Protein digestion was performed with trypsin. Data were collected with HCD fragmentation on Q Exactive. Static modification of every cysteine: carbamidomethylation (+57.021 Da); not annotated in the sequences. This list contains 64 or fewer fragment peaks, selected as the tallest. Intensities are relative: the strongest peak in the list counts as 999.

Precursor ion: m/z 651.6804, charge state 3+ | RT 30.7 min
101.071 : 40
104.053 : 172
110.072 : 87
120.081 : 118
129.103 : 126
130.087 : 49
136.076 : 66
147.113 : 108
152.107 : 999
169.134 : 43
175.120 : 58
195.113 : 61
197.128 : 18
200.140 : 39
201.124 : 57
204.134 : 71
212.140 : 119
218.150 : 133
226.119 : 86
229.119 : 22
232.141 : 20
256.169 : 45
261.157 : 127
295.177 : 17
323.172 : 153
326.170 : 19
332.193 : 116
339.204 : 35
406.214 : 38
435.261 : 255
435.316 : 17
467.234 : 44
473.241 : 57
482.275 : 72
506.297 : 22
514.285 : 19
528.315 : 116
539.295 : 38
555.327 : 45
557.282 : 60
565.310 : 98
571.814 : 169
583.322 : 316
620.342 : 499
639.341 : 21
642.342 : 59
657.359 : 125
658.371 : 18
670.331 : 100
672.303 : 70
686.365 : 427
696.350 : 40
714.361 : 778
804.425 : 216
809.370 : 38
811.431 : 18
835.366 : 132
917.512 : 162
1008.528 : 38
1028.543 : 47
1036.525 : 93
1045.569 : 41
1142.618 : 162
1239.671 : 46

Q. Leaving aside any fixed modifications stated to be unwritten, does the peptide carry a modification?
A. Yes, record crotonylation on K13.

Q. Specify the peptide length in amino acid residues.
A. Peptide length = 17 residues.

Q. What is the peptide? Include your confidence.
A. RVPETMPPQLFEK(+68.03)AGGK (firm, 99%)

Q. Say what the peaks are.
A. 101.071 = imm Q; 104.053 = imm M; 120.081 = b2-NH3++; 129.103 = y1-H2O; 130.087 = y1-NH3; 147.113 = y1; 169.134 = int VP-CO; 195.113 = int PP; 197.128 = int VP; 204.134 = y2; 226.119 = int PQ; 261.157 = y3; 323.172 = int PPQ; 326.170 = int EK(+68.03); 332.193 = y4; 339.204 = int PQL; 406.214 = b7++; 473.241 = int FEK(+68.03); 482.275 = b4; 514.285 = y9-H2O++; 528.315 = y5; 555.327 = a5; 565.310 = b5-H2O; 571.814 = y10++; 583.322 = b5; 620.342 = y11++; 639.341 = y6-H2O; 657.359 = y6; 686.365 = a6; 696.350 = b6-H2O; 714.361 = b6; 804.425 = y7; 811.431 = b13++; 917.512 = y8; 1008.528 = a9; 1028.543 = y9-NH3; 1036.525 = b9; 1045.569 = y9; 1142.618 = y10; 1239.671 = y11

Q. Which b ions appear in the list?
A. b4, b5, b6, b7, b9 and b13.

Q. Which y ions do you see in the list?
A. y1, y2, y3, y4, y5, y6, y7, y8, y9, y10 and y11.

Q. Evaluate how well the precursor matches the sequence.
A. Expected m/z 651.6803; deviation +0.2 ppm.